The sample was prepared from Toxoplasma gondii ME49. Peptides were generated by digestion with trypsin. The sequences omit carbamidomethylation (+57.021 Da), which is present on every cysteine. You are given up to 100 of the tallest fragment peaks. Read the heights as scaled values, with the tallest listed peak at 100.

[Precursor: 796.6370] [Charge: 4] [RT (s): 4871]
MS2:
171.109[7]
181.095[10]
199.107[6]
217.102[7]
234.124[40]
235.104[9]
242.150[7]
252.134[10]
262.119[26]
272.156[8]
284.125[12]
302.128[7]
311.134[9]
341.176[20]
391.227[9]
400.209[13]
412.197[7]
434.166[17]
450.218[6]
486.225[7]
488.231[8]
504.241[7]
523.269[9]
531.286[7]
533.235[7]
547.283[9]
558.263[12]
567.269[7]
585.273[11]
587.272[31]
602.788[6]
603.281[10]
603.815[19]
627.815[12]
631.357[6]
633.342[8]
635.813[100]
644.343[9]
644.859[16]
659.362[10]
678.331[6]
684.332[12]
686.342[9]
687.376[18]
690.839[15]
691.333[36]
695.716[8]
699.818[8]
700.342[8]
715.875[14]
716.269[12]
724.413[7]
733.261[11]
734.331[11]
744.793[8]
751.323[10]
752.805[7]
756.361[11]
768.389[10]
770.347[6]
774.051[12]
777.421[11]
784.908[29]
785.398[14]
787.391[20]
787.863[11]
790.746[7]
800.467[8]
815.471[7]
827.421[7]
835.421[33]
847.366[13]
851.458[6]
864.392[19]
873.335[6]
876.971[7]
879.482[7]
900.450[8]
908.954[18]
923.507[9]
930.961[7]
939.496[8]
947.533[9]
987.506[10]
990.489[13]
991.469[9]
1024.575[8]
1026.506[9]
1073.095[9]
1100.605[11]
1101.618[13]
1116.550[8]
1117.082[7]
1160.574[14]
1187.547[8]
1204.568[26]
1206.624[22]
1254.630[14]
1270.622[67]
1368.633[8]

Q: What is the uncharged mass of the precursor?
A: It comes to 3182.519 Da, via (m/z − 1.00728) × 4.

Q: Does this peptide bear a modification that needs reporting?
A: Yes, this peptide has oxidation on M27.

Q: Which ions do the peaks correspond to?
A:
450.218,y_4
587.272,y_5 +H
686.342,y_6 +V
787.391,y_7 +T
987.506,y_9 +SI
1116.550,y_10 +E
1270.622,y_12 +PG
635.813,y_12^2
835.421,y_16^2
908.954,y_17^2 +F
990.489,y_18^2 +Y
1160.574,y_22^2
774.051,y_22^3
262.119,b_2 +NF
434.166,b_4 +GD
533.235,b_5 +V
864.392,b_8 +SML
1204.568,b_12
923.507,y_9-CH4SO
1206.624,y_12-CH4SO
603.815,y_12-CH4SO^2
690.839,y_13-H2O^2
691.333,y_13-NH3^2
900.450,y_17-NH3^2
847.366,b_8-NH3
1187.547,b_12-NH3
234.124,a_2
181.095,int(PT-H2O)
199.107,int(PT)
242.150,int(LQ)
284.125,int(PGE)

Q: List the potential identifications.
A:
1. NFGDVSMLPTAAYFTGLQPGESITVHM[+15.9949]AGR 0.99

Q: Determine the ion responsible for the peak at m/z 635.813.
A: m/z 635.813, ion y_12^2, the last 12 residues (PGESITVHMAGR), charge 2+.

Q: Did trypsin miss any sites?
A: Zero.

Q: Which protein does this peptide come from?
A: pyruvate carboxylase (TGME49_284190, S8F846), residues 1240 to 1269.